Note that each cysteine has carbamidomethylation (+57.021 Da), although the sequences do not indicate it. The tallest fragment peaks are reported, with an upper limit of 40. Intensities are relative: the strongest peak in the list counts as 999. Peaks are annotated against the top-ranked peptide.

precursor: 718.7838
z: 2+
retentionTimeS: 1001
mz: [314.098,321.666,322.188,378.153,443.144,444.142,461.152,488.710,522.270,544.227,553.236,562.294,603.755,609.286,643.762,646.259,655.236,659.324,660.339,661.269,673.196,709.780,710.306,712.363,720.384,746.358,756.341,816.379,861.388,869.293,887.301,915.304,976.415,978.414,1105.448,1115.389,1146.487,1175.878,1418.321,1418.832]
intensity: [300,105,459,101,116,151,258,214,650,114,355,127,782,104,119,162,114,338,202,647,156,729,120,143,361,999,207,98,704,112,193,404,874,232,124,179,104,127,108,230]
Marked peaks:
y2: 322.188
y4: 522.270
y5: 659.324
y6: 746.358
y7: 861.388
y8: 976.415
y8^2: 488.710
y9: 1105.448
y9^2: 553.236
y10^2: 603.755
y11^2: 661.269
b4: 461.152
b8: 915.304
b10: 1115.389
y9-H2O^2: 544.227
b3-H2O: 314.098
b4-H2O: 443.144
b6-H2O: 673.196
a8: 887.301
prec-H2O^2: 709.780
What it could be:
* DDTEDDSHAEFR [99%]
Modifications: none | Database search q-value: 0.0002 | Measured neutral mass: 1435.553 Da | Order not shown by the fragments: A9-E10, F11-R12

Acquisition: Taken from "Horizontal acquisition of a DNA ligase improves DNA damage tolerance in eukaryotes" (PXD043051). Species: Adineta vaga. Experimental condition: material: whole animal soluble protein extract. Proteins were digested with trypsin. The peptides were measured on timsTOF Pro.